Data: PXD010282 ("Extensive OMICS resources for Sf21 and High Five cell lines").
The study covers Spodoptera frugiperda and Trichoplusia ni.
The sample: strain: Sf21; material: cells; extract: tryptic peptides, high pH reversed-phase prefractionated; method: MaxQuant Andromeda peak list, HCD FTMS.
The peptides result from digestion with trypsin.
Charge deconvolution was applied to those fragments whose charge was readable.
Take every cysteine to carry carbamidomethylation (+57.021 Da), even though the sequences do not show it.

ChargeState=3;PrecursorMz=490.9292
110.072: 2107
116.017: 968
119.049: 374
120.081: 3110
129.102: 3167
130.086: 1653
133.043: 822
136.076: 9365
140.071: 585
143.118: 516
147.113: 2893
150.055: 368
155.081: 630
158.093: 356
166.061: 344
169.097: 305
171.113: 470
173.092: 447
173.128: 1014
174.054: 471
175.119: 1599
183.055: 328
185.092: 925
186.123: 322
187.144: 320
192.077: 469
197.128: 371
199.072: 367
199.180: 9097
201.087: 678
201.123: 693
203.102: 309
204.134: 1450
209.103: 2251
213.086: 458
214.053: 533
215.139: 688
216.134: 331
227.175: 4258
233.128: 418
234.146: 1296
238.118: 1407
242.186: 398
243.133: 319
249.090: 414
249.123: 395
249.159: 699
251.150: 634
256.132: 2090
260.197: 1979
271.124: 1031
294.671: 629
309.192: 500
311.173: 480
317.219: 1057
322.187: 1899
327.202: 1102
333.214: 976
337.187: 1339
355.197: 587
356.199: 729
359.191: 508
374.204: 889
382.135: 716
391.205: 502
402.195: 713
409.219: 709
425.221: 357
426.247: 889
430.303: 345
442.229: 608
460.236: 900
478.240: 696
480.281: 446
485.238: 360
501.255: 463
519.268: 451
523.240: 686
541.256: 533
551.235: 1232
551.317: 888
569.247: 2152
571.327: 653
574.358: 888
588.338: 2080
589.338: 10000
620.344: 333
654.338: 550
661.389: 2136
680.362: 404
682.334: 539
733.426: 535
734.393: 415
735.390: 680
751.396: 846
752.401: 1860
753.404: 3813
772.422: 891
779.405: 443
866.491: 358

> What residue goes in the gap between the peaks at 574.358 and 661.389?
The residue mass of serine (S) is 87.032, which matches the gap of 87.031.

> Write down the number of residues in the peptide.
Residues: 14.

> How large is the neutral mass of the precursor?
Take the m/z, subtract 1.00728, multiply what remains by 3, and you get 1469.766 Da.

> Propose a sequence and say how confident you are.
AHLSCLQSGSGILK [99%]

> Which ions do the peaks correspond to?
129.102 is y1-H2O, 147.113 is y1, 209.103 is b2, 569.247 is b5, 661.389 is y7, 110.072 is Imm-H, 260.197 is y2, 322.187 is b3, 130.086 is y1-NH3, 551.235 is b5-H2O, 772.422 is y8-NH3, 574.358 is y6, 133.043 is Imm-C(cam), 409.219 is b4, 654.338 is a6, 682.334 is b6, 541.256 is a5, 391.205 is b4-H2O, 242.186 is y2-H2O, 430.303 is y4, 187.144 is y3^2+

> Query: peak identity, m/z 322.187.
m/z 322.187 is b3: the first 3 residues (AHL), charge 1+.